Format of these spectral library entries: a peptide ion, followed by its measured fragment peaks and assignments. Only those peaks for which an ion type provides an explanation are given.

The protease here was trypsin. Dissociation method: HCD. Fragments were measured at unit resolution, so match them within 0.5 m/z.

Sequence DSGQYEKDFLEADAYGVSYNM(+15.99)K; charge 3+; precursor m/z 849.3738
120.20 23 imm(F)
129.14 25 y1-H2O
136.11 69 imm(Y)
294.16 49 y2
388.14 32 b4
408.17 36 y3
551.17 24 b5
571.23 32 y4
592.39 22 b10^2
656.72 73 b11^2
658.25 85 y5
680.25 23 b6
692.36 22 b12^2
749.63 33 b13^2
757.28 28 y6
785.64 22 b14^2
814.33 100 y7
843.57 21 p-H2O^3
895.72 42 b16^2
923.28 27 b8
Confidence in the match: secure

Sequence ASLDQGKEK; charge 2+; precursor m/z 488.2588
129.12 11 y1-H2O
131.10 19 a2
147.12 20 y1
159.06 30 b2
254.12 22 b3-H2O
258.18 6 y2-H2O
276.11 10 y2
352.70 7 y6^2
387.20 13 b4
404.24 5 y3
409.40 79 y7^2
452.85 100 y8^2
461.26 23 y4
462.29 6 y4 13C
479.32 78 p-H2O^2
571.18 7 y5-H2O
572.26 15 b6
589.29 34 y5
590.27 8 y5 13C
686.28 6 y6-H2O
687.22 7 y6-NH3
704.26 81 y6
705.27 28 y6 13C
817.39 44 y7
818.36 20 y7 13C
829.35 14 b8
904.50 10 y8
Confidence in the match: secure